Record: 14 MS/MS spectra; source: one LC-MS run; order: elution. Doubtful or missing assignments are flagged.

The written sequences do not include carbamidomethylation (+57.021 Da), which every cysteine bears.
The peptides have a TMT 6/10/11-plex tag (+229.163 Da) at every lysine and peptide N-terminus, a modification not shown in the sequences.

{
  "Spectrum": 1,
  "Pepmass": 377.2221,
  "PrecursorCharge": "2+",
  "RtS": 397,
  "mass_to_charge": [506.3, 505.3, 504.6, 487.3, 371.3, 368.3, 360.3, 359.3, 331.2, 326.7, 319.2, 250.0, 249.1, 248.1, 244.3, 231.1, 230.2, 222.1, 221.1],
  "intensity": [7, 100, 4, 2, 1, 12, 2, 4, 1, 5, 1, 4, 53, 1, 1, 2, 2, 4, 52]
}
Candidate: no peptide assigned

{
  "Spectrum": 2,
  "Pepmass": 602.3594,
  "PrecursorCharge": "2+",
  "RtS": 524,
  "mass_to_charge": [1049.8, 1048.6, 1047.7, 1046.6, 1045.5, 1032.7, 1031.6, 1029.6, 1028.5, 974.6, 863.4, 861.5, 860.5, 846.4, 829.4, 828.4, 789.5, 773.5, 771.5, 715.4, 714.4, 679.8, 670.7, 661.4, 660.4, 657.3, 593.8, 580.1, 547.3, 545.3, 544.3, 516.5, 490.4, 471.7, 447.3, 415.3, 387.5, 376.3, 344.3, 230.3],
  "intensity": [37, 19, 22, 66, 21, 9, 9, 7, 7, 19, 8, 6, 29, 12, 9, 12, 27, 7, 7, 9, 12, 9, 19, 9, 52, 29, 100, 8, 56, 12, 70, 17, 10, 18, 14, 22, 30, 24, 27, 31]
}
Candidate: NAEIGNK (90%)
Assignments:
* 344.3 = b1
* 376.3 = y1
* 415.3 = b2
* 490.4 = y2
* 544.3 = b3
* 545.3 = b3 iso1
* 547.3 = y3
* 657.3 = b4
* 660.4 = y4
* 661.4 = y4 iso1
* 714.4 = b5
* 771.5 = y5-H2O
* 789.5 = y5
* 828.4 = b6
* 860.5 = y6
* 861.5 = y6 iso1

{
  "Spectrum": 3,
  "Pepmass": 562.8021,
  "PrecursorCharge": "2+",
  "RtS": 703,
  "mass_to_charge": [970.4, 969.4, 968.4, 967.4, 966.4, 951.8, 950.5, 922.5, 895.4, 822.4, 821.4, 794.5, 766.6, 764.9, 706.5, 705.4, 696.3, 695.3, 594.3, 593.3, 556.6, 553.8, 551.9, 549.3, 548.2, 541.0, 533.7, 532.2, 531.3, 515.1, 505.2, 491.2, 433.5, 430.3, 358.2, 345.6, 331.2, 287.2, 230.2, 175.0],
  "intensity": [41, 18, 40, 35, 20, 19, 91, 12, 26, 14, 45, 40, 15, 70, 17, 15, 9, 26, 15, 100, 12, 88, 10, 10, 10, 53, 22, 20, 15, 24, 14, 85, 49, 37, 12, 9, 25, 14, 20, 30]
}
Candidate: TVYPMER (80%)
Assignments:
* 175.0 = y1
* 287.2 = y2-NH3
* 331.2 = b1
* 430.3 = b2
* 532.2 = y4
* 553.8 = prec-H2O 2+
* 593.3 = b3
* 594.3 = b3 iso1
* 695.3 = y5
* 696.3 = y5 iso1
* 794.5 = y6
* 821.4 = b5
* 822.4 = b5 iso1
* 922.5 = a6
* 950.5 = b6

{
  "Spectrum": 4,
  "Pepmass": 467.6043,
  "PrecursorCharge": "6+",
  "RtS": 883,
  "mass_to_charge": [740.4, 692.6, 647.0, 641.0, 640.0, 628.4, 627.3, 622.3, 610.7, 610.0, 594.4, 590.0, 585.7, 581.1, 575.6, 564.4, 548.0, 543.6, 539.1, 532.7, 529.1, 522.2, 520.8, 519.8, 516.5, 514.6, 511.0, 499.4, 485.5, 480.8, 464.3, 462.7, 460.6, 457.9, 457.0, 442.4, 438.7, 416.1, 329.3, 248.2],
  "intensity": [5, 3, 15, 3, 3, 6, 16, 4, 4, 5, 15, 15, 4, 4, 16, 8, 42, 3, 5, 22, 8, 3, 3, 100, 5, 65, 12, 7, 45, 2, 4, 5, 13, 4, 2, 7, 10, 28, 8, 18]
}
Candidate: no peptide assigned

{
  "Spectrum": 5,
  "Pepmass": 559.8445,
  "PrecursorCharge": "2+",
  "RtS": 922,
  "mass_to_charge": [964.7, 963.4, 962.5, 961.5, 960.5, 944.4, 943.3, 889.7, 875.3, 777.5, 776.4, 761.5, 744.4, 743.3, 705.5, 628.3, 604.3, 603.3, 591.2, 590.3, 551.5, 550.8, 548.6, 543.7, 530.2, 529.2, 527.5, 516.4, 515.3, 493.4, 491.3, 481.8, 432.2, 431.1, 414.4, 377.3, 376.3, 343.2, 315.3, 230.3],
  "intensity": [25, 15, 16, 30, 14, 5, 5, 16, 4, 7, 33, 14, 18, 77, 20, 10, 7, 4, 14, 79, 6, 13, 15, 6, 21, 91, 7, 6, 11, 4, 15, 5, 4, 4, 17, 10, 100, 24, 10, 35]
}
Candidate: unidentified

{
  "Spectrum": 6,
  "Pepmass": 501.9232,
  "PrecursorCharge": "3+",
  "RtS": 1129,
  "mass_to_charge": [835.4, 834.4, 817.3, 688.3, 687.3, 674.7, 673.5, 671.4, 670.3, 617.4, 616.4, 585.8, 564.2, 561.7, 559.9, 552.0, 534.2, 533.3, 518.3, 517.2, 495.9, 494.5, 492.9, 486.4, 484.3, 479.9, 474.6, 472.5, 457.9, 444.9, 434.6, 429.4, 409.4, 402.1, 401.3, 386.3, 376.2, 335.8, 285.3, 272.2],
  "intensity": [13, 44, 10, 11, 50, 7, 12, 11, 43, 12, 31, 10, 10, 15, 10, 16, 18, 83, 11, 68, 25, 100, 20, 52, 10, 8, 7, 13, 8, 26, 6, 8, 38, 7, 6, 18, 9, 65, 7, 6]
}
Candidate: no peptide assigned

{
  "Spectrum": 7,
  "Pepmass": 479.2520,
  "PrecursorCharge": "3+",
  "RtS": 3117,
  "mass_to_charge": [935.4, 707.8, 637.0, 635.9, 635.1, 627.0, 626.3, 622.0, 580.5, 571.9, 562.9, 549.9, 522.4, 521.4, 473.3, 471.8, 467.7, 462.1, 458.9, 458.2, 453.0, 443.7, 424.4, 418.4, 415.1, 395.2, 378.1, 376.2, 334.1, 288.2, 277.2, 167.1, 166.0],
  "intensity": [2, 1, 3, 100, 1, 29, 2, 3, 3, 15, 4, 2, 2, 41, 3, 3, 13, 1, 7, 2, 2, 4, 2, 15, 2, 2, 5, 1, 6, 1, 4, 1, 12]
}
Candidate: none found

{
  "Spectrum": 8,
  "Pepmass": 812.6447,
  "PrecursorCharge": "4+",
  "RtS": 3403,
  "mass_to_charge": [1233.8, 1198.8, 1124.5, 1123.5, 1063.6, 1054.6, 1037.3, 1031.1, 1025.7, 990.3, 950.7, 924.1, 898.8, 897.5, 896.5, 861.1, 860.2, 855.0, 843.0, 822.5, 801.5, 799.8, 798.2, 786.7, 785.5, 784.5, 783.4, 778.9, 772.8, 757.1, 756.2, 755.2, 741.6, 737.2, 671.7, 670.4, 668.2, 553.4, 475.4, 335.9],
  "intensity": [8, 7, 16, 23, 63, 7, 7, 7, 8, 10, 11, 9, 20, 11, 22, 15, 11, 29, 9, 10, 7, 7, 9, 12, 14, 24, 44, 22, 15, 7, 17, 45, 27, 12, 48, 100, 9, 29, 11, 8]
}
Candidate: CYDSPPSSPEMNNSSINNQLLPVDAIR (90%)
Assignments:
* 335.9 = y6 2+
* 475.4 = b6 2+
* 668.2 = b3
* 670.4 = y6
* 737.2 = b4-H2O
* 755.2 = b4
* 756.2 = b4 iso1
* 783.4 = y7
* 784.5 = y7 iso1
* 855.0 = b13 2+
* 896.5 = y8
* 897.5 = y8 iso1
* 898.8 = b14 2+
* 1123.5 = b8
* 1124.5 = b8 iso1
* 1198.8 = y22 2+

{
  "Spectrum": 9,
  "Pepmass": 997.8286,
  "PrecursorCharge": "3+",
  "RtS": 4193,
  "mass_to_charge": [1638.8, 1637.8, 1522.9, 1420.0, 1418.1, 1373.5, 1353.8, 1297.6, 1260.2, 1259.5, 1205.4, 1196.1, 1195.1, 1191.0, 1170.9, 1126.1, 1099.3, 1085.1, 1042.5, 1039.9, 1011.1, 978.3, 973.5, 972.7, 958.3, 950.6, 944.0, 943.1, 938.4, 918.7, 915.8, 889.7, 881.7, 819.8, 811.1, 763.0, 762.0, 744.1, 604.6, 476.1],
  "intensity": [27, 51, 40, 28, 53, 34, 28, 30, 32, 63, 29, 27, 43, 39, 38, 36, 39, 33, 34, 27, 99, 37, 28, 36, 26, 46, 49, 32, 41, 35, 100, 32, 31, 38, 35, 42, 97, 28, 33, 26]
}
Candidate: no reliable match

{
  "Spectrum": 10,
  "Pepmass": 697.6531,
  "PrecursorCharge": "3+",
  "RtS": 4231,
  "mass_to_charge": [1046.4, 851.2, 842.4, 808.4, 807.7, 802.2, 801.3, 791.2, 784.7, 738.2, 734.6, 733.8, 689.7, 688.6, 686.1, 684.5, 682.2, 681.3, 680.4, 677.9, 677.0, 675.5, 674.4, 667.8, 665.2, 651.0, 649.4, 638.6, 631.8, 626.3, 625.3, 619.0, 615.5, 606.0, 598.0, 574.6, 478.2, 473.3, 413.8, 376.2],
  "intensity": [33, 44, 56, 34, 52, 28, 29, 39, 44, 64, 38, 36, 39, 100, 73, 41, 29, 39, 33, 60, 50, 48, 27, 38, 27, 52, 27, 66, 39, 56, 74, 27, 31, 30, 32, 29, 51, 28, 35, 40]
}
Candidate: IWDDGDDFCIFSESR (70%)
Assignments:
* 478.2 = y4
* 625.3 = y5
* 638.6 = y10 2+
* 733.8 = b10 2+
* 738.2 = y6
* 807.7 = b11 2+
* 851.2 = b12 2+
* 1046.4 = b7

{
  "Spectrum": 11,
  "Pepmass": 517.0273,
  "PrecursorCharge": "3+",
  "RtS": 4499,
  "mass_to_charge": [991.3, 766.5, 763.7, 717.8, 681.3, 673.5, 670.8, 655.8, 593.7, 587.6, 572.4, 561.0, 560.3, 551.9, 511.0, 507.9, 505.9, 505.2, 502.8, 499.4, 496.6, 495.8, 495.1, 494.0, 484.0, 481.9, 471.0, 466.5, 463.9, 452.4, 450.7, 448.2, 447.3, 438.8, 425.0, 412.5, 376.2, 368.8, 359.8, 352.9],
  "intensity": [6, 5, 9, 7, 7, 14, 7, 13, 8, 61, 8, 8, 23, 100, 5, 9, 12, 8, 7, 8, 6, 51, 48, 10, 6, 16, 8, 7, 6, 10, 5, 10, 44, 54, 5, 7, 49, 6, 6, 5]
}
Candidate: HLLGLLLIAK (85%)
Assignments:
* 376.2 = y1
* 438.8 = b6 2+
* 447.3 = y2
* 448.2 = y2 iso1
* 450.7 = y6 2+
* 452.4 = a2
* 495.8 = b7 2+
* 551.9 = b8 2+
* 560.3 = y3
* 587.6 = b9 2+
* 673.5 = y4
* 763.7 = b5

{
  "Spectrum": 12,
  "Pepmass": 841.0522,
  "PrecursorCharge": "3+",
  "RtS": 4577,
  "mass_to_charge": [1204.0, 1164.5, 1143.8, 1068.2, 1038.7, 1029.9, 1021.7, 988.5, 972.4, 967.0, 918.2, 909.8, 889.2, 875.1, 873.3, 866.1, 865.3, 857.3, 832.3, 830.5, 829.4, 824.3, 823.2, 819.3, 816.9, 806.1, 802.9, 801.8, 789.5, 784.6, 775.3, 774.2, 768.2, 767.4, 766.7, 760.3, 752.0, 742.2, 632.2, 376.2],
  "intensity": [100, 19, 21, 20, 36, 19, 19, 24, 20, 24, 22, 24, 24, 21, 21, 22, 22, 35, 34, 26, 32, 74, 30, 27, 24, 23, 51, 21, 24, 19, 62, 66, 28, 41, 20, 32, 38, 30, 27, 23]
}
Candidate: unknown

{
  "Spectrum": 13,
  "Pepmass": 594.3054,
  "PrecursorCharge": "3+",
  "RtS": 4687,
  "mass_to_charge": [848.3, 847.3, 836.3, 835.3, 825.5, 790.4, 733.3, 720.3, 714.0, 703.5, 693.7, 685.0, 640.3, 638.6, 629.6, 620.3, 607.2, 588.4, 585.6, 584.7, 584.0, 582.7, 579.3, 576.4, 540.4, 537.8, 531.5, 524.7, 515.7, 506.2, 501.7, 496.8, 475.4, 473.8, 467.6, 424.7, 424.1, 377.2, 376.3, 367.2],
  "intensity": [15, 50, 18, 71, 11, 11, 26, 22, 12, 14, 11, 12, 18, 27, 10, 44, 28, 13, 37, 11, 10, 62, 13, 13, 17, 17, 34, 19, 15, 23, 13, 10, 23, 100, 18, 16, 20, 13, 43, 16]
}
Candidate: no confident match

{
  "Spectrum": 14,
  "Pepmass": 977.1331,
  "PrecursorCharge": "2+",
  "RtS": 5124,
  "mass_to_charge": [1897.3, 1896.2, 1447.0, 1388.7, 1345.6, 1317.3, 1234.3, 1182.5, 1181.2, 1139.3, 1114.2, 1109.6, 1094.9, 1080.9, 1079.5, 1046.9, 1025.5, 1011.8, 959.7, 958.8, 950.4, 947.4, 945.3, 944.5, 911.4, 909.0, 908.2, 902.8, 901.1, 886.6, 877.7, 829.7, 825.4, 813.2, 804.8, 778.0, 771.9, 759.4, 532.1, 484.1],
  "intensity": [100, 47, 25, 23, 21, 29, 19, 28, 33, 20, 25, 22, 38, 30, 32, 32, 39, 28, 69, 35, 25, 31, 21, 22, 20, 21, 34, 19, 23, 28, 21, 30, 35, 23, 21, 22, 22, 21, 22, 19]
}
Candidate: unassigned

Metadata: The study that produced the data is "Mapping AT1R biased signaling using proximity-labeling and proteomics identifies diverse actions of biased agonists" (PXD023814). The sample was taken from Homo sapiens. Experimental condition: material: cells (streptavidin-enriched proximity-labeled proteins); genotype: doxycycline-inducible AT1R-APEX overexpression; extract: biotin-streptavidin enrichment; method: TMT multiplexed labeling, Orbitrap. Enzymatic digestion was performed using trypsin. Precursor fragmentation: CID. Fragment masses are of low resolution, good to about 0.5 m/z.